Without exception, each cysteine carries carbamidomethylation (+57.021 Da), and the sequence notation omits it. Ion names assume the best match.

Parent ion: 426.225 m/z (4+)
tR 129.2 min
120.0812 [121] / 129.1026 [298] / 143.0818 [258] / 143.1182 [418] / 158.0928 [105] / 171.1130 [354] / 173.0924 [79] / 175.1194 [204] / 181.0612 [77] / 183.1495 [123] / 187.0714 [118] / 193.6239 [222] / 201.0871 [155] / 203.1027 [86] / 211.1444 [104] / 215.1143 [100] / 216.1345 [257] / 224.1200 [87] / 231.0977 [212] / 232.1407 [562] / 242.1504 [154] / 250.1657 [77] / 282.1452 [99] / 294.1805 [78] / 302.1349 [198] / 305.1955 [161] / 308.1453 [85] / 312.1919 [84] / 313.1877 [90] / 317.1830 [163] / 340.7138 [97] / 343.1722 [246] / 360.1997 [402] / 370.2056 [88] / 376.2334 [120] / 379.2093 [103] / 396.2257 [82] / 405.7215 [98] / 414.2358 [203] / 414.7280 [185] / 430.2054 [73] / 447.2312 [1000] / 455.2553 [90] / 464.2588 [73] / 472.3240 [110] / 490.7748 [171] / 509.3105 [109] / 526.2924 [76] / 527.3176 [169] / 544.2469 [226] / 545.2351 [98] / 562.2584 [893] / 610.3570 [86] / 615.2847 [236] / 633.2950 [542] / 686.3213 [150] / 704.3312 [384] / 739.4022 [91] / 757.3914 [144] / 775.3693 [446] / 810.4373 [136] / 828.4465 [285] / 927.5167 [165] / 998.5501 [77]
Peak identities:
mz,ion
175.1194,y1 +R
232.1407,y2 +G
360.1997,y3 +Q
447.2312,y4 +S
224.1200,y4 2+
562.2584,y5 +D
633.2950,y6 +A
704.3312,y7 +A
775.3693,y8 +A
216.1345,b2 +SK
317.1830,b3 +T
414.2358,b4 +P
527.3176,b5 +L
379.2093,b7 2+ +TE
828.4465,b8 +A
414.7280,b8 2+
927.5167,b9 +V
464.2588,b9 2+
998.5501,b10 +A
158.0928,y1-NH3
215.1143,y2-NH3
343.1722,y3-NH3
430.2054,y4-NH3
544.2469,y5-H2O
545.2351,y5-NH3
615.2847,y6-H2O
308.1453,y6-H2O 2+
686.3213,y7-H2O
396.2257,b4-H2O
509.3105,b5-H2O
610.3570,b6-H2O
739.4022,b7-H2O
370.2056,b7-H2O 2+
810.4373,b8-H2O
405.7215,b8-H2O 2+
455.2553,b9-H2O 2+
490.7748,b10-H2O 2+
526.2924,b11-H2O 2+
143.0818,internal AA
143.1182,internal AV-CO
171.1130,internal AV
173.0924,internal EA-CO
183.1495,internal PL-CO
187.0714,internal AD
201.0871,internal EA
203.1027,internal TE-CO
211.1444,internal PL
231.0977,internal TE
242.1504,internal AVA
294.1805,internal TPL-H2O
302.1349,internal TEA
312.1919,internal TPL
313.1877,internal AVAA
What it could be:
1. SKTPLTEAVAAADSQGR (very high, 99%)
Mods: none; Elemental formula: C70H120N22O27; Calculated mass: 1700.8693 Da; Matched intensity: 88%; Backbone bonds with an ion: 14 of 16; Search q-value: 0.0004; Residues whose order the peaks leave open: S1-K2, T6-E7

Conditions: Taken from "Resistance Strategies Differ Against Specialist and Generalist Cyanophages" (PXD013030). Recorded for this sample: organism: Synechococcus; treatment: cyanophage infection. Proteins were proteolysed with trypsin. Spectra were acquired by HCD fragmentation; the instrument was Q Exactive.